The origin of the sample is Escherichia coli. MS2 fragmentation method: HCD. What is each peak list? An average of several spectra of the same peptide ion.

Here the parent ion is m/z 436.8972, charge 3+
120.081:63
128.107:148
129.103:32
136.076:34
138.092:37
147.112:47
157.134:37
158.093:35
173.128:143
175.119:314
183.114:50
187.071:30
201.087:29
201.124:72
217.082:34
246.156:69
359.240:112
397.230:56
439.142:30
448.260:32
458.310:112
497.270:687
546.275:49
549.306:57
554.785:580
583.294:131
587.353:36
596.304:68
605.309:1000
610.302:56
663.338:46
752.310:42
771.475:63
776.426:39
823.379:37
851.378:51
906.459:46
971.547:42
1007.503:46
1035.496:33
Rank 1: VTDAEIAEVLAR plus a sodium ion in place of a proton (+21.982 Da), site not determined 99%
Organism: Escherichia coli
Peak annotations: 175.119 (y1) | 246.156 (y2) | 359.240 (y3) | 458.310 (y4) | 587.353 (y5) | 771.475 (y7) | 497.270 (y9^2) | 554.785 (y10^2) | 605.309 (y11^2) | 201.124 (b2) | 851.378 (b8) | 158.093 (y1-NH3) | 546.275 (y10-NH3^2) | 596.304 (y11-H2O^2) | 183.114 (b2-H2O) | 173.128 (a2) | 823.379 (a8) | 187.071 (DA internal) | 201.087 (AE internal) | 217.082 (TD internal) | 439.142 (TDAE[Cation:Na] internal)